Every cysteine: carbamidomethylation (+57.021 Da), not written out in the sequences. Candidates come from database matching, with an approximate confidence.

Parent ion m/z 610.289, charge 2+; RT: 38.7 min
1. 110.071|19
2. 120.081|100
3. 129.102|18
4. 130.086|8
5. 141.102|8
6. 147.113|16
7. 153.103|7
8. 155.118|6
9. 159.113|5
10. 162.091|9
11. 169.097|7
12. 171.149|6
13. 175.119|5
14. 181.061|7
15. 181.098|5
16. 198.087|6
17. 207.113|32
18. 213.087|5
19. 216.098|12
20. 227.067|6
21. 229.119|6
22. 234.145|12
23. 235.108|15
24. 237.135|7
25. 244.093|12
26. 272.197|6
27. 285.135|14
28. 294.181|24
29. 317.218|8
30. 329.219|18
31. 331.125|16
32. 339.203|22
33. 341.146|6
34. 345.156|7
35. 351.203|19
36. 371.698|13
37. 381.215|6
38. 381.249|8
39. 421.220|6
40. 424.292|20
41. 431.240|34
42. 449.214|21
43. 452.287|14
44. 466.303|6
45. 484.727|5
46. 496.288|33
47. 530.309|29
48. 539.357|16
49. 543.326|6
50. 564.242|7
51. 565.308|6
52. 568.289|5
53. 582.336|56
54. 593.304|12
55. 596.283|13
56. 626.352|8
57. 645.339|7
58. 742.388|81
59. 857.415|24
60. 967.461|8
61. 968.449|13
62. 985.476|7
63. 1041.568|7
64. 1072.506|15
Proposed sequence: FSQDPDVHFK
Reliability: high
Alternatives: -
Chemical formula: C56H78N14O17
Intensity explained: 61%
Order not shown by the fragments: none
Explained peaks: 147.113 [y1], 294.181 [y2], 431.240 [y3], 530.309 [y4], 645.339 [y5], 742.388 [y6], 371.698 [y6^2+], 857.415 [y7], 985.476 [y8], 1072.506 [y9], 235.108 [b2], 129.102 [y1-H2O], 130.086 [y1-NH3], 967.461 [y8-H2O], 968.449 [y8-NH3], 484.727 [y8-NH3^2+], 345.156 [b3-H2O], 207.113 [a2], 198.087 [int SQ-H2O], 213.087 [int DP], 216.098 [int SQ], 237.135 [int VH], 244.093 [int QD], 285.135 [int HF], 331.125 [int SQD], 341.146 [int QDP], 449.214 [int PDVH], 596.283 [int PDVHF], 110.071 [Imm-H], 120.081 [Imm-F]

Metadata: The sample derives from Homo sapiens. Recorded for this sample: clinical group: histologically normal; time: adult; material: frontal cortex; extract: basic reversed-phase peptide fractionation; method: basic reversed-phase fractionation, LTQ Orbitrap Elite; fraction: 01. Note that fragmentation was by HCD.